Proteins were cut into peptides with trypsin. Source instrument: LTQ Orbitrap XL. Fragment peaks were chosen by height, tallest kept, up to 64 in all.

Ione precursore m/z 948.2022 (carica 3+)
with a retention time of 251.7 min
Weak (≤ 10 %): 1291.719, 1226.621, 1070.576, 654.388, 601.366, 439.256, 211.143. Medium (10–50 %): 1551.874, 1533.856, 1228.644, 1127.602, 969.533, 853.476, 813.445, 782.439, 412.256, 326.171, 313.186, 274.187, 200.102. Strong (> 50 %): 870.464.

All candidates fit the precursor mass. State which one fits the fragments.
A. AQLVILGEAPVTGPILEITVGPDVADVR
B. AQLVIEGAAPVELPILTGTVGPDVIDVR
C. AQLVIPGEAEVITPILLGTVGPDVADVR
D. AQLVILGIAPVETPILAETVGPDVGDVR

B, which is AQLVIEGAAPVELPILTGTVGPDVIDVR.

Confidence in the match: 99%
Assignments:
870.46 y8
813.45 y7
274.19 y2
313.19 b3
1127.60 y11
853.48 b9
1228.64 y12
969.53 y9
200.10 b2
412.26 b4
1551.87 y15
326.17 int(PVE)
782.44 b8
1533.86 y15-H2O
1291.72 b13
1070.58 y10
439.26 int(PVEL)
211.14 int(LP)
601.37 y5